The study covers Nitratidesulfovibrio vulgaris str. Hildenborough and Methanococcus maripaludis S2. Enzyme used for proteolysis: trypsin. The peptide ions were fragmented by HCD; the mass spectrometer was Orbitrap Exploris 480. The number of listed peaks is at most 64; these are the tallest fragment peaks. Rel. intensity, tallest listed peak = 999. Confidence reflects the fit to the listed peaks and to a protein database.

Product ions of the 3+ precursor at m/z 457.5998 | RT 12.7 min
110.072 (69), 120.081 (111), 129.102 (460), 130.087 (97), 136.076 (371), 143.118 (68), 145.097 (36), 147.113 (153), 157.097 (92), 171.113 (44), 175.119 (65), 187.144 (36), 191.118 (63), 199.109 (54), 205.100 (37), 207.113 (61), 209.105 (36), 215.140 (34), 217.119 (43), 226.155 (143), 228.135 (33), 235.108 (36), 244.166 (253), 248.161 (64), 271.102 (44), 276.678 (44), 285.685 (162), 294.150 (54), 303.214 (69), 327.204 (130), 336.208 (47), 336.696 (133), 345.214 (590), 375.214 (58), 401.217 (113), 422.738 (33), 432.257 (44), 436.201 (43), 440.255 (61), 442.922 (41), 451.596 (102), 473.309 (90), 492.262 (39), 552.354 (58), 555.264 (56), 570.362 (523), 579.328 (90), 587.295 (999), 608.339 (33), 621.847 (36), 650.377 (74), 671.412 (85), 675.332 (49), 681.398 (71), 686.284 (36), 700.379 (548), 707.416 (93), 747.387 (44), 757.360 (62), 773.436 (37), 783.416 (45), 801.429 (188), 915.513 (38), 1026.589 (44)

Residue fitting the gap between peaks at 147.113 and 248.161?
Between the peaks lies a gap of 101.048, matching threonine (T), for which the residue mass is 101.048.

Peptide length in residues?
Residue count: 12.

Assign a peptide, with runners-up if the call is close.
1) AFRPDITPKPTK 0.99

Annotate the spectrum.
587.30 = b5, 345.21 = y3, 700.38 = b6, 570.36 = y5, 129.10 = y1-H2O, 801.43 = b7, 285.69 = y5++, 147.11 = y1, 226.16 = int PK, 327.20 = y3-H2O, 401.22 = b7++, 120.08 = immonium F, 451.60 = p-H2O+++, 130.09 = y1-NH3, 473.31 = y4, 671.41 = y6, 650.38 = y11++, 248.16 = y2, 191.12 = a2, 375.21 = b3, 552.35 = y5-H2O, 294.15 = b5++, 199.11 = int TP, 336.21 = y6++, 783.42 = b7-H2O, 276.68 = y5-H2O++, 171.11 = int TP-CO, 773.44 = a7, 187.14 = int IT-CO, 215.14 = int IT

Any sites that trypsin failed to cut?
None were missed.

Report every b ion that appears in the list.
b3, b5, b6 and b7.

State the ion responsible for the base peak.
Assignment for m/z 587.295: b5, i.e. the first 5 residues (AFRPD), charge 1+.

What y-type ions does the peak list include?
y1, y2, y3, y4, y5, y6 and y11.